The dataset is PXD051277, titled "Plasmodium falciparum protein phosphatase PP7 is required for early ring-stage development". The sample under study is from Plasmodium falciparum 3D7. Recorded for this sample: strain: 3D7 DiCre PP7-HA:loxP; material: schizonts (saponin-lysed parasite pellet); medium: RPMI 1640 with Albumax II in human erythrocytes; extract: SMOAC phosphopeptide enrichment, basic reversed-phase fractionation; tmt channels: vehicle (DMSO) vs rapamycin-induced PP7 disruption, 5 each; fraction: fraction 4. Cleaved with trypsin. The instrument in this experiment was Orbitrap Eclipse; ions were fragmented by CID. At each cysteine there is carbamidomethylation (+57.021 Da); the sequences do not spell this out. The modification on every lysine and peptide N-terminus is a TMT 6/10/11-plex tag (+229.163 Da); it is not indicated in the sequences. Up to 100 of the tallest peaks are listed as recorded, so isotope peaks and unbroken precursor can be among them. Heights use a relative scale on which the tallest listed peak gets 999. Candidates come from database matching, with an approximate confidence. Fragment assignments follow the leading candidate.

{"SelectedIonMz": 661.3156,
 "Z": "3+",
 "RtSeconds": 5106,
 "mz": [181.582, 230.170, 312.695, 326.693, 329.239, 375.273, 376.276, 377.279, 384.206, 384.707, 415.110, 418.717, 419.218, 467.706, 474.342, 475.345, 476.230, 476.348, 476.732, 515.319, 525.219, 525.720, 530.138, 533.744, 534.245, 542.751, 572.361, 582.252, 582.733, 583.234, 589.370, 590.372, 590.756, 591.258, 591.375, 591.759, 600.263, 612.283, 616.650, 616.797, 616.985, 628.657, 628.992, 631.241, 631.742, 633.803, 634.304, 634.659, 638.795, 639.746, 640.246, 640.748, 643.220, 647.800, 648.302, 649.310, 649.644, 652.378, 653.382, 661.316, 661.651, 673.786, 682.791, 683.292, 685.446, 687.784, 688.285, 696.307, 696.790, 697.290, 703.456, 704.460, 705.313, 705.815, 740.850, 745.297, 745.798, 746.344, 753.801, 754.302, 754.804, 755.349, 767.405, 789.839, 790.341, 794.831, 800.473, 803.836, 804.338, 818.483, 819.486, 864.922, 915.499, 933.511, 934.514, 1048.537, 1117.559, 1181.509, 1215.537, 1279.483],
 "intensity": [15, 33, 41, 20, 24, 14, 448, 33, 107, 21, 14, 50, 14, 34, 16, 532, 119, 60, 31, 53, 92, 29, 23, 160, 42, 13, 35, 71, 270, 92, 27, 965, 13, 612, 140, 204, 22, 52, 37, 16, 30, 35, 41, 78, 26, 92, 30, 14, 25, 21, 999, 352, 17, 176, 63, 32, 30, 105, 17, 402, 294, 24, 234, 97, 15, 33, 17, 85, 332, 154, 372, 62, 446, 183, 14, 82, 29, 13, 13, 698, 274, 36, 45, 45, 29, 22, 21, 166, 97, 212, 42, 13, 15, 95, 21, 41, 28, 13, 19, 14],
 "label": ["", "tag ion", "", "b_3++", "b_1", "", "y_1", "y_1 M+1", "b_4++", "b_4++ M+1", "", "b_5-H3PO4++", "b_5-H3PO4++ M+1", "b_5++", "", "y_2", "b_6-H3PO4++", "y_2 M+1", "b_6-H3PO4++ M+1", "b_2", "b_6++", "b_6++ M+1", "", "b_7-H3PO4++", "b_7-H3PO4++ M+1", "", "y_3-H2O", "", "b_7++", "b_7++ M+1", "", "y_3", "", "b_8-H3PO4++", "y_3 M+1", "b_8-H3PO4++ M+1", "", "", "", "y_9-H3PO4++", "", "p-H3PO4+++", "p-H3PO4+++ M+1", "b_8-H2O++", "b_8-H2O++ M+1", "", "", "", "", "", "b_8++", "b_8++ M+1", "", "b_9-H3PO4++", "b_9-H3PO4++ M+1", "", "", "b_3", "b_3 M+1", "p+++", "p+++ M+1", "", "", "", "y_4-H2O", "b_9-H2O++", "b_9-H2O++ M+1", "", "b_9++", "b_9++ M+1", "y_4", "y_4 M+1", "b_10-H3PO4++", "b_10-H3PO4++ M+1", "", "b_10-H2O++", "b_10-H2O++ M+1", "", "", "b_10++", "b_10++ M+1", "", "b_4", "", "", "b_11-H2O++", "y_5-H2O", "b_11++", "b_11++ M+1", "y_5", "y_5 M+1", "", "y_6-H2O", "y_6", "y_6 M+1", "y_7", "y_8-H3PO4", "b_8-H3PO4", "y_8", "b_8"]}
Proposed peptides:
1. VWHDS[Phospho]DDDIDVK 99%
PTMs: phosphorylation on S5 | Chemical formula: C78[13C]8H131N18[15N]2O31P | Mass error: +0.7 ppm | Share of listed intensity explained: 89% | Bond coverage: 11 of 11 | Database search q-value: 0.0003 | Protein match: WD repeat-containing protein, putative (PF3D7_1224400, Q8I5H3) | Protein's organism: Plasmodium falciparum | Measured neutral mass: 1980.925 Da | Order not shown by the fragments: none